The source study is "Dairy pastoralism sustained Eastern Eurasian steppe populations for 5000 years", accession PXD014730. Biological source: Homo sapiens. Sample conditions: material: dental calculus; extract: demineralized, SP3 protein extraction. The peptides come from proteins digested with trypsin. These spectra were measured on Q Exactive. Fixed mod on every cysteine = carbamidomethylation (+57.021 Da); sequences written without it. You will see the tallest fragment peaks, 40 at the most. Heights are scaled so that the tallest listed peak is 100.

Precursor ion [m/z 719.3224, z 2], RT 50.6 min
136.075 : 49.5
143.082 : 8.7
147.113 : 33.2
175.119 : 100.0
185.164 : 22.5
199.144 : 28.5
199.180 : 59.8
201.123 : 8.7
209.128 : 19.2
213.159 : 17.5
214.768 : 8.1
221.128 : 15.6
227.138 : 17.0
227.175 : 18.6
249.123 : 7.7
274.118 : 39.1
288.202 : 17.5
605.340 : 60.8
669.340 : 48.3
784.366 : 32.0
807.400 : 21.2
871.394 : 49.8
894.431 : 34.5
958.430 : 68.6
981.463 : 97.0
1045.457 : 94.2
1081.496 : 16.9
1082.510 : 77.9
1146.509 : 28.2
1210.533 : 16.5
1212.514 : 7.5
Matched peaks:
y(1) +R: 175.119
y(2) +I: 288.202
y(5) +FM[Oxidation]S: 669.340
y(6) +N[Deamidated]: 784.366
y(7) +S: 871.394
y(8) +S: 958.430
y(9) +S: 1045.457
y(10) +T: 1146.509
y(5)-CH4SO: 605.340
y(7)-CH4SO: 807.400
y(8)-CH4SO: 894.431
y(9)-CH4SO: 981.463
y(10)-CH4SO: 1082.510
b(3)-H2O: 274.118
internal SI: 201.123
internal FT-CO: 221.128
internal FT: 249.123
Sequence: GSFTSSSN[Deamidated]FM[Oxidation]SIR (99%)
Modifications: deamidation on N8 and oxidation on M10; Chemical formula: C60H92N16O23S; Mass error: +4.2 ppm; Protein: Scavenger receptor cysteine-rich domain-containing protein DMBT1 (DMBT1, Q9UGM3); Organism: Homo sapiens; Observed mass: 1436.630 Da; Order not fixed by the main ion series: G1-F3, F9-S11